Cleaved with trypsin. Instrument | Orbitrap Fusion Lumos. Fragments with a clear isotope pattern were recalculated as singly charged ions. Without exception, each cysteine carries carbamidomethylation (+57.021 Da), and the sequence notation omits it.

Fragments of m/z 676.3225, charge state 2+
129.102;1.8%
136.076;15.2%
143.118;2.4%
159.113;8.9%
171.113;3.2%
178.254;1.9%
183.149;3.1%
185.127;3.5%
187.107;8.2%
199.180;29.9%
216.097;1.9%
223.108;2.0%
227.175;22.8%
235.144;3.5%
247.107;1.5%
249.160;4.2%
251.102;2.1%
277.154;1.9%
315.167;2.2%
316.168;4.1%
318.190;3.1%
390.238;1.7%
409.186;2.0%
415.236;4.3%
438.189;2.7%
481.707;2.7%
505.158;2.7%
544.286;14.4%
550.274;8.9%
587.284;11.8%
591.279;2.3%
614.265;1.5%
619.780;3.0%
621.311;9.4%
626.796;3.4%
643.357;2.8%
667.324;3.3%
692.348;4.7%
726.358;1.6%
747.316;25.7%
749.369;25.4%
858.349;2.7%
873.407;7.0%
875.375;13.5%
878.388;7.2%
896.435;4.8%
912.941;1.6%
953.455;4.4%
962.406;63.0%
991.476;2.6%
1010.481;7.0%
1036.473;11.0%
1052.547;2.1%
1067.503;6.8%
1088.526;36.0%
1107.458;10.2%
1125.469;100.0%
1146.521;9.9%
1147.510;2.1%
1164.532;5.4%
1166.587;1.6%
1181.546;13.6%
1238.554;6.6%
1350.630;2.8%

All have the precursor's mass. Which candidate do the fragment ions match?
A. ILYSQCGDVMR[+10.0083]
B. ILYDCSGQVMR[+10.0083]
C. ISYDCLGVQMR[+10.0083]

A
Counting the matched b and y ions gives 15 for A, 11 for B and 5 for C.

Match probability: 99%
Identified fragments:
| m/z | ion |
|---|---|
| 136.08 | Imm-Y |
| 185.13 | y1 |
| 199.18 | a2 |
| 216.10 | int. SQ |
| 223.11 | int. YS-28 |
| 227.18 | b2 |
| 249.16 | int. LY-28 |
| 251.10 | int. YS |
| 277.15 | int. LY |
| 316.17 | y2 |
| 390.24 | b3 |
| 415.24 | y3 |
| 438.19 | y7^2 |
| 481.71 | y8^2 |
| 587.28 | y5 |
| 619.78 | y10^2 |
| 667.32 | precursor-18^2 |
| 747.32 | y6 |
| 858.35 | y7-17 |
| 875.38 | y7 |
| 962.41 | y8 |
| 1036.47 | b9 |
| 1107.46 | y9-18 |
| 1125.47 | y9 |
| 1238.55 | y10 |